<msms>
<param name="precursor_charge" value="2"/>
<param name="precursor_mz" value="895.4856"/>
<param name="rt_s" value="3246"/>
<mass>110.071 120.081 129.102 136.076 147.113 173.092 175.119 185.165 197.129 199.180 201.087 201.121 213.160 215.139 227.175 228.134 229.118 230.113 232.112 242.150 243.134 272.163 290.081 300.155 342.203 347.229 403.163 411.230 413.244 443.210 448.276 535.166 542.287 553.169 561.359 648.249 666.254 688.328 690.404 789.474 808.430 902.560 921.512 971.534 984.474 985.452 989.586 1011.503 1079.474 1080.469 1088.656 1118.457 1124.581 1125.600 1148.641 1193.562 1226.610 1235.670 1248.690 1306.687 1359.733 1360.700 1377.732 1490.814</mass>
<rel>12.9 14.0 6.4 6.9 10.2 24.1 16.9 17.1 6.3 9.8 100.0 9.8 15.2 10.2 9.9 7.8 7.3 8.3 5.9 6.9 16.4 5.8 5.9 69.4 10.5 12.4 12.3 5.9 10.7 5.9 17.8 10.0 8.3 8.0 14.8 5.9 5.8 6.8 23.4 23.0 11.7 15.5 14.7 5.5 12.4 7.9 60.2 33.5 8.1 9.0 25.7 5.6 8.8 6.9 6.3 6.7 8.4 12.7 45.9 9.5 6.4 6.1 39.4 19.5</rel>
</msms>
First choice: AEVLEC[Carbamidomethyl]VSLVELTSLK
Assignment confidence: 0.99
Alternative assignments: none found
Chemical formula: C78H136N18O27S
Calculated monoisotopic mass: 1788.9543 Da
Error: +1.3 ppm
Bond coverage: 13 of 15
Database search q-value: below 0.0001
From protein: Adenine phosphoribosyltransferase (APRT, Q56JW4)
Residues: 148-163
Species: Bos taurus
Interpreted peaks: b2 at 201.087, b3 at 300.155, y9 at 989.586, y11 at 1248.690, y12 at 1377.732, y10 at 1088.656, a2 at 173.092, y6 at 690.404, y7 at 789.474, y13 at 1490.814, y4 at 448.276, internal-VL-CO at 185.165, internal-LE at 243.134, y8 at 902.560, internal-VL at 213.160, y5 at 561.359, y3 at 347.229, internal-LEC[Carbamidomethyl] at 403.163, b4 at 413.244, internal-EVL at 342.203, y1 at 147.113, internal-LT at 215.139, b5 at 542.287, internal-EV at 229.118, y1-H2O at 129.102, y12-H2O at 1359.733, internal-LT-H2O at 197.129, y12-NH3 at 1360.700, internal-EC[Carbamidomethyl] at 290.081, a3 at 272.163

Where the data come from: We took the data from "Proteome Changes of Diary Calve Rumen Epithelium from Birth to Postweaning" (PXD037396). The sample material stems from Bos taurus. The sample: strain: Holstein; material: rumen epithelium. The digest was prepared with trypsin. Acquisition: HCD on Q Exactive HF.